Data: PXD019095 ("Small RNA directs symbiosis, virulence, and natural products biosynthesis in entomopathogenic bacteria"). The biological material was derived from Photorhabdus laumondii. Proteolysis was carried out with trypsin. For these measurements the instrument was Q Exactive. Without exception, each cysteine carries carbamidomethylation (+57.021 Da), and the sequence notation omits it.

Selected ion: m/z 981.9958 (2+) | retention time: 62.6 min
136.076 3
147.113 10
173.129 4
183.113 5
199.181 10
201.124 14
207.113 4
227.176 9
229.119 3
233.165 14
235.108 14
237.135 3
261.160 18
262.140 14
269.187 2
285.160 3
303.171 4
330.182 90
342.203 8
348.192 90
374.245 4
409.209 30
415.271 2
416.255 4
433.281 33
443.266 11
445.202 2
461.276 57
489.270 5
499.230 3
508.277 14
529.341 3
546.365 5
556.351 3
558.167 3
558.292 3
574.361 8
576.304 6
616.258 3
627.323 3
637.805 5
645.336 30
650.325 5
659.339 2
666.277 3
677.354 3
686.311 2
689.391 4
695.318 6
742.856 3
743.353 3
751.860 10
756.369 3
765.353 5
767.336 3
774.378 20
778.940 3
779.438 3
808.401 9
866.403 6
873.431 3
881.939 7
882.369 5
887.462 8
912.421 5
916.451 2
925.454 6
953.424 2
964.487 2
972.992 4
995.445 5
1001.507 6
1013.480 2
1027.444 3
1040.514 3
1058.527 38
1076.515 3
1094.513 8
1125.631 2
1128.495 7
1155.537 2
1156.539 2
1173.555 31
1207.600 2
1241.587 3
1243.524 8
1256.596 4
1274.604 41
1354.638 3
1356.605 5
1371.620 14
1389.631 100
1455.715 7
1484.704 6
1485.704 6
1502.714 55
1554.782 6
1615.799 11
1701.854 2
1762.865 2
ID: ISFLIDTN(+0.98)GNIEHVFDK
Conf.: 99%
Close rivals: none in contention
Modifications: deamidation on N8
Monoisotopic mass: 1961.9735 Da
Explained intensity: 88%
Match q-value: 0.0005
Protein: thioredoxin-dependent peroxiredoxin (GPY51_01100, A0A6L9JEX2)
Taxon: Photorhabdus laumondii
Observed mass: 1961.977 Da
Residues the ladder does not order: none
Labelled peaks: {"147.11": "y_1", "173.13": "a_2", "183.11": "b_2-H2O", "199.18": "LI-CO internal", "201.12": "b_2", "207.11": "SF-CO internal", "227.18": "LI internal", "229.12": "ID internal", "233.17": "FL-CO internal", "235.11": "SF internal", "237.14": "HV internal", "261.16": "FL internal", "262.14": "y_2", "285.16": "GNI internal", "330.18": "b_3-H2O", "342.20": "LID internal", "348.19": "b_3", "374.25": "FLI internal", "409.21": "y_3", "433.28": "a_4", "443.27": "b_4-H2O", "461.28": "b_4", "489.27": "FLID internal", "499.23": "HVFD internal", "508.28": "y_4", "546.37": "a_5", "556.35": "b_5-H2O", "574.36": "b_5", "627.32": "y_5-H2O", "637.81": "y_11++", "645.34": "y_5", "686.31": "y_12-H2O++", "689.39": "b_6", "695.32": "y_12++", "742.86": "y_13-H2O++", "743.35": "y_13-NH3++", "751.86": "y_13++", "756.37": "y_6-H2O", "774.38": "y_6", "808.40": "y_14++", "873.43": "y_15-NH3++", "881.94": "y_15++", "887.46": "y_7", "916.45": "y_16-H2O++", "925.45": "y_16++", "972.99": "prec-H2O++", "1001.51": "y_8", "1040.51": "y_9-H2O", "1058.53": "y_9", "1155.54": "y_10-H2O", "1156.54": "y_10-NH3", "1173.56": "y_10", "1256.60": "y_11-H2O", "1274.60": "y_11", "1371.62": "y_12-H2O", "1389.63": "y_12", "1455.72": "b_13", "1484.70": "y_13-H2O", "1485.70": "y_13-H2O isotope", "1502.71": "y_13", "1554.78": "b_14", "1615.80": "y_14", "1701.85": "b_15", "1762.87": "y_15"}